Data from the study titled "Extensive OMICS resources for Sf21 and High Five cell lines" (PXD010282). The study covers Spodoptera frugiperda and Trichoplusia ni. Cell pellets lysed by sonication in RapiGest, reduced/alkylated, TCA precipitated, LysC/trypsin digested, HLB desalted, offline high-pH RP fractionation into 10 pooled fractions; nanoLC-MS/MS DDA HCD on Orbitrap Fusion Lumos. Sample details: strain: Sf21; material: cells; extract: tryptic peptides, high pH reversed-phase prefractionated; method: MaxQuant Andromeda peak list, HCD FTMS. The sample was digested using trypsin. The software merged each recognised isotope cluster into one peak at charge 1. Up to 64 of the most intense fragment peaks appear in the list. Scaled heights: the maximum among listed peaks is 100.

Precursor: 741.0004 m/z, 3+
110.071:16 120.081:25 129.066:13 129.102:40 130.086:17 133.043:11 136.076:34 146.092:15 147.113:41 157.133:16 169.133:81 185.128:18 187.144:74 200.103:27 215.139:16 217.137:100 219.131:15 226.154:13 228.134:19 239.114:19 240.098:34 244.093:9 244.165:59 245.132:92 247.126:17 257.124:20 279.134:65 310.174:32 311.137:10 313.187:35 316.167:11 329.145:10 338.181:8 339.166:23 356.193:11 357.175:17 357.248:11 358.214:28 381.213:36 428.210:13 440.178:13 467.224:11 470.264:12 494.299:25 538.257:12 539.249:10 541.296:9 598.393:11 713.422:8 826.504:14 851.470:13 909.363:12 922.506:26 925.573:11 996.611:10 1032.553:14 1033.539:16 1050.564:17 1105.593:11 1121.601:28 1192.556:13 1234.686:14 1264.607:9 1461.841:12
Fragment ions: y2 +PY (279.134), b7 (909.363), b10 +LLG (1192.556), a3 (338.181), immonium H (110.071), immonium C(cam) (133.043), immonium Y (136.076)
Putative peptide: EVHHM[Oxidation]C[Carbamidomethyl]VLLGYGADAIC[Carbamidomethyl]PY
Estimated confidence: 50%
Also possible: anything else 50%
Observed mass: 2219.979 Da